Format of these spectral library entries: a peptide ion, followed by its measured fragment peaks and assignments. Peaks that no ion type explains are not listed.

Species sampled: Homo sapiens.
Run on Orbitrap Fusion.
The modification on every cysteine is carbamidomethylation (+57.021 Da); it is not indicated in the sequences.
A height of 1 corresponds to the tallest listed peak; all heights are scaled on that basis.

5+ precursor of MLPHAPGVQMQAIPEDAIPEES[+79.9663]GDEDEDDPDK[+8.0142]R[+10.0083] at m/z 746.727
[185.127,0.17] y1;
[199.108,0.31] internal-PE-CO;
[217.137,0.18] a2;
[227.103,0.45] internal-PE;
[235.119,0.10] internal-PH;
[260.106,0.10] internal-QM;
[267.162,0.15] y4^2;
[321.237,0.72] y2;
[331.144,0.10] internal-MQA;
[342.130,1.00] internal-PED;
[356.146,0.13] internal-PEE;
[413.167,0.74] internal-PEDA;
[466.245,0.11] b9^2;
[526.251,0.14] internal-PEDAI;
[533.317,0.66] y4;
[550.281,0.16] b5;
[595.795,0.14] b11^2;
[610.895,0.26] y15^3;
[631.314,0.42] b12^2;
[648.344,0.16] y5;
[687.856,0.11] b13^2;
[695.192,0.09] internal-PEES[+79.9663]GD;
[753.801,0.09] y13-H3PO4^2;
[763.370,0.09] y6;
[803.421,0.15] b8;
[866.850,0.59] y15-H3PO4^2;
[874.395,0.08] y7-H2O;
[892.412,0.10] y7;
[906.827,0.17] y15-H2O^2;
[915.838,0.24] y15^2;
[931.482,0.22] b9;
[1007.438,0.09] y8;
[1062.522,0.08] b10;
[1261.616,0.23] b12;
[1374.699,0.53] b13
How sure: almost certain